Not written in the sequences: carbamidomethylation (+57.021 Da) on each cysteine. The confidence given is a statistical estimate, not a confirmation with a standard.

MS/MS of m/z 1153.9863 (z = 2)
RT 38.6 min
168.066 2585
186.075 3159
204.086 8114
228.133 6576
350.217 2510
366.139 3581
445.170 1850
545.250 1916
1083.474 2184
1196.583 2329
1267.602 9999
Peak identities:
mz,ion
228.13,b2
545.25,b5
1083.47,b10
1196.58,b11
1267.60,b12
445.17,y5-18
Leading candidate: VQSTELCAGHLAGGTDSCQGDSG, 0.60

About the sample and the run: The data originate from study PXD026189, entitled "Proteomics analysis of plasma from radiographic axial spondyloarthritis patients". This sample is of Homo sapiens origin. Sample conditions: material: depleted plasma; treatment: adalimumab; clinical group: axial spondyloarthritis, responder. Proteolytic enzyme: trypsin. Acquisition instrument: Q Exactive HF.